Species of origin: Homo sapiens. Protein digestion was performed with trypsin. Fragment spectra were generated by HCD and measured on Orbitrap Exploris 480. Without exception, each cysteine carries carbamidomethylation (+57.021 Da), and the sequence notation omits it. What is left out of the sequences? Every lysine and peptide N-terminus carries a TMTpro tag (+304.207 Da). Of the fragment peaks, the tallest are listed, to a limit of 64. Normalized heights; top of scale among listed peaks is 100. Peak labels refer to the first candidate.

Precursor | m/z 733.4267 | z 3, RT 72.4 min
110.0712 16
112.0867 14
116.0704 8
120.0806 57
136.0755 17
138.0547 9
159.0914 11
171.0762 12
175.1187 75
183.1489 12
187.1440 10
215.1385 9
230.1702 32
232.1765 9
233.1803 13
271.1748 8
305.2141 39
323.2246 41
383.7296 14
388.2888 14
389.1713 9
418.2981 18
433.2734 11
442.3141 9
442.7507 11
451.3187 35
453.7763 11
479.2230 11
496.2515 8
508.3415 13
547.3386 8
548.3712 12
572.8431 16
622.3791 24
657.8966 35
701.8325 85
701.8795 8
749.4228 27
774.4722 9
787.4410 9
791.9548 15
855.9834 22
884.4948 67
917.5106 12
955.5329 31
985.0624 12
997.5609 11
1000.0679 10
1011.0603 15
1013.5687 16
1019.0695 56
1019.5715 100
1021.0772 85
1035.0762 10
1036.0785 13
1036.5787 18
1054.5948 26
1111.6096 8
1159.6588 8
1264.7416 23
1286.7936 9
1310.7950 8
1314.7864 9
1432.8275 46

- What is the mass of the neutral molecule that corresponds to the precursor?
  By the relation M = (m/z − 1.00728) × 3, M is 2197.258 Da.

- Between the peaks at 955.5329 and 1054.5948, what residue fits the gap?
  That is a gap of 99.0619, so it matches valine (V) (residue mass 99.0684).

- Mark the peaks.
  175.12: y1 | 787.44: y7 | 884.49: y8 | 442.75: y8²⁺ | 955.53: y9 | 1054.59: y10 | 1264.74: y12 | 1432.83: y14 | 383.73: b4²⁺ | 572.84: b8²⁺ | 622.38: b9²⁺ | 1314.79: b10 | 657.90: b10²⁺ | 791.95: b13²⁺ | 855.98: b14²⁺ | 271.17: y2-NH3 | 749.42: b4-NH3 | 917.51: b6-NH3 | 1286.79: a10 | 496.25: int. PGNQV | 112.09: R-NH3 immonium | 120.08: F immonium | 305.21: tag ion

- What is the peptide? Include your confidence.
  GTFRPAPLVAPGNQVTLR, probability 99%